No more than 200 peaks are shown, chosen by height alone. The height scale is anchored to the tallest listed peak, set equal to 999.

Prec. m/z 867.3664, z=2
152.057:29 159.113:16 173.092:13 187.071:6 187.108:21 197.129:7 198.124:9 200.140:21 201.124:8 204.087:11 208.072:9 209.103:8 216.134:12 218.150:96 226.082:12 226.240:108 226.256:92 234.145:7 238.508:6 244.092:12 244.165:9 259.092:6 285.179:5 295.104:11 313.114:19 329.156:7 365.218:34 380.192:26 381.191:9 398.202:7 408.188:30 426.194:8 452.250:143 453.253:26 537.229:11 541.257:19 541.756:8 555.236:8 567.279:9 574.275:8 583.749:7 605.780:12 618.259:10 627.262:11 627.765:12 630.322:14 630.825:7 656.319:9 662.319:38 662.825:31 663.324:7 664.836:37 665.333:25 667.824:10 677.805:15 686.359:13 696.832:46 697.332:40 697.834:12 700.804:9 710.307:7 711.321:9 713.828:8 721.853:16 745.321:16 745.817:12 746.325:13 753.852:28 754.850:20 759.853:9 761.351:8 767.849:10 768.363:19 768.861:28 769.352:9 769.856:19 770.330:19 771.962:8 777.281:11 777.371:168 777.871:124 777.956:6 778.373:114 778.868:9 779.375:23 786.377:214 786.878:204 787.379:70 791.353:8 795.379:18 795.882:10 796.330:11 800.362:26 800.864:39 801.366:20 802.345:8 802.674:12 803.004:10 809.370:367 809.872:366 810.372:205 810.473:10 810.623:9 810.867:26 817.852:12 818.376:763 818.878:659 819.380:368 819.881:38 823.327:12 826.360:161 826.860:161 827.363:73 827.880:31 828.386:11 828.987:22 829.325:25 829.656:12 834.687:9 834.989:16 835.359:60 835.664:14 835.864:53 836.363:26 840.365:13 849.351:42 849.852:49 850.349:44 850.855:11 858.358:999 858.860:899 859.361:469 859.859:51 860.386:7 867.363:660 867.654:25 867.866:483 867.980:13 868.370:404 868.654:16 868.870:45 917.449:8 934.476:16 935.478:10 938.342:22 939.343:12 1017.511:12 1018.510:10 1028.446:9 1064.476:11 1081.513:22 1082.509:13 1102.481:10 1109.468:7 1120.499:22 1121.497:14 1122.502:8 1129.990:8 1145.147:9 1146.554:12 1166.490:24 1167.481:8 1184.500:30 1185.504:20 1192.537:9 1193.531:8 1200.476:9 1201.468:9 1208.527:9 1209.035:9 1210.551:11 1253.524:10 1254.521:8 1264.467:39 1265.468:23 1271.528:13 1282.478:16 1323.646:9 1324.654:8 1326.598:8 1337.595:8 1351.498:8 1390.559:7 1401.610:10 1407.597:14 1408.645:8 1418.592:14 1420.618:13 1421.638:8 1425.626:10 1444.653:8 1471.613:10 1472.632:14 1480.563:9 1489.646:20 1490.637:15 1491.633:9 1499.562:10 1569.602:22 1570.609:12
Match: ENS(+79.97)LEM(+15.99)RPNDSFAK 99%
Formula: C68H109N20O29PS | Error: +3.2 ppm | Explained intensity: 64% | Bonds covered: 9 of 13 | Observed mass: 1732.718 Da | Order not fixed by the main ion series: E1-N2, R7-N9, A13-K14
Interpreted peaks:
- y2, 218.150
- y3, 365.218
- y4, 452.250
- y5, 567.279
- y8, 934.476
- y9, 1081.513
- y9++, 541.257
- y10, 1210.551
- y10++, 605.780
- y11, 1323.646
- y11++, 662.319
- b2, 244.092
- b10, 1282.478
- y2-H2O, 200.140
- y2-NH3, 201.124
- y7-NH3, 761.351
- y8-NH3, 917.449
- y9-CH4SO, 1017.511
- y9-NH3, 1064.476
- y10-CH4SO, 1146.554
- y10-H2O, 1192.537
- y11-CH4SO++, 630.322
- y12-H2O, 1472.632
- y12-H3PO4++, 696.832
- y13-H3PO4++, 753.852
- b2-H2O, 226.082
- b3-H3PO4, 313.114
- b4-H3PO4, 426.194
- b5-H3PO4, 555.236
- b7-H2O, 938.342
- b10-H3PO4, 1184.500
- b10-H2O, 1264.467
- b11-H3PO4, 1271.528
- b11-H2O, 1351.498
- b12-H3PO4, 1418.592
- b12-NH3, 1499.562
- b13-H3PO4, 1489.646
- b13-H2O, 1569.602
- b13-H3PO4++, 745.321
- precursor-H3PO4++, 818.376
- precursor-CH4SO++, 835.359
- precursor-H2O++, 858.358
- precursor++, 867.363
- y4 M+1, 453.253
- y9++ M+1, 541.756
- y11-CH4SO++ M+1, 630.825
- y11++ M+1, 662.825
- y11++ M+2, 663.324
- y12-H3PO4++ M+1, 697.332
- y12-H3PO4++ M+2, 697.834
- b13-H3PO4++ M+1, 745.817
- b13-H3PO4++ M+2, 746.325
- precursor-H3PO4++ M+1, 818.878
- precursor-H3PO4++ M+2, 819.380
- precursor-H3PO4++ M+3, 819.881
- precursor-CH4SO++ M+1, 835.864
- precursor-CH4SO++ M+2, 836.363
- precursor-H2O++ M+1, 858.860
- precursor-H2O++ M+2, 859.361
- precursor-H2O++ M+3, 859.859
- precursor++ M+1, 867.866
- precursor++ M+2, 868.370
- precursor++ M+3, 868.870
- y8 M+1, 935.478
- b7-H2O M+1, 939.343
- y9-CH4SO M+1, 1018.510
- y9 M+1, 1082.509
- b10-H3PO4 M+1, 1185.504
- y10-H2O M+1, 1193.531
- b10-H2O M+1, 1265.468
- y11 M+1, 1324.654
- b13-H3PO4 M+1, 1490.637
- b13-H3PO4 M+2, 1491.633
- b13-H2O M+1, 1570.609

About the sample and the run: The origin of the sample is Arabidopsis thaliana. Experimental condition: strain: Col-0; genotype: wild type; material: root; treatment: abscisic acid (ABA); dose: 50 µM; time: 0 min; extract: phosphopeptide enrichment (HAMMOC). Digestion of the proteins employed trypsin. Spectra were acquired by HCD fragmentation; the instrument was Q Exactive.